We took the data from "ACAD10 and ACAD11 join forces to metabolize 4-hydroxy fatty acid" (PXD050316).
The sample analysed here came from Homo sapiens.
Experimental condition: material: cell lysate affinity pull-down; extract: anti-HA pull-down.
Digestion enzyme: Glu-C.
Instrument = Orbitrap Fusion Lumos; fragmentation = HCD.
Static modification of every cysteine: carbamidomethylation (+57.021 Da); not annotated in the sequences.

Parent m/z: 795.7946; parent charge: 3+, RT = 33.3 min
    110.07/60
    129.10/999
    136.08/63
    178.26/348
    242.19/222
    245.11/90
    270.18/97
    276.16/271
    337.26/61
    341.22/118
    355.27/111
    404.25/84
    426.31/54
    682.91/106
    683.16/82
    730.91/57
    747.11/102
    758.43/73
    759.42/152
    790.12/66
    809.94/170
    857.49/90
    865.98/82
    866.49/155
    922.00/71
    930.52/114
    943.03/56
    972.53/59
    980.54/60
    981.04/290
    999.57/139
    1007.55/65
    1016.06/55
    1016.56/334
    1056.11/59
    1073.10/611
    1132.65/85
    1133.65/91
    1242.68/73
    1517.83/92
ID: LKLATQLTGPVMPVRNVYKKE
Estimated confidence: 0.90
Runners-up: none close
Calculated monoisotopic mass: 2384.3614 Da
Error: +0.3 ppm
Share of listed intensity explained: 24%
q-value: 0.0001
Source protein: Large ribosomal subunit protein eL13 (RPL13, P26373)
Location: 144-164
Organism: Homo sapiens
Neutral mass: 2384.362 Da
Residues the ladder does not order: L1-K2, T5-Q6, L7-M12, P13-Y18, K20-E21
Annotated peaks:
    110.07/60 [unassigned]
    129.10/999 [unassigned]
    136.08/63 [imm(Y)]
    178.26/348 [unassigned]
    242.19/222 [b2]
    245.11/90 [unassigned]
    270.18/97 [unassigned]
    276.16/271 [y2]
    337.26/61 [b3-H2O]
    341.22/118 [unassigned]
    355.27/111 [b3]
    404.25/84 [y3]
    426.31/54 [b4]
    682.91/106 [unassigned]
    683.16/82 [unassigned]
    730.91/57 [unassigned]
    747.11/102 [unassigned]
    758.43/73 [unassigned]
    759.42/152 [unassigned]
    790.12/66 [p-NH3+++]
    809.94/170 [unassigned]
    857.49/90 [unassigned]
    865.98/82 [y15++]
    866.49/155 [y15++ iso1]
    922.00/71 [unassigned]
    930.52/114 [unassigned]
    943.03/56 [unassigned]
    972.53/59 [unassigned]
    980.54/60 [y17++]
    981.04/290 [unassigned]
    999.57/139 [unassigned]
    1007.55/65 [unassigned]
    1016.06/55 [y18++]
    1016.56/334 [unassigned]
    1056.11/59 [unassigned]
    1073.10/611 [unassigned]
    1132.65/85 [y9]
    1133.65/91 [y9 iso1]
    1242.68/73 [unassigned]
    1517.83/92 [unassigned]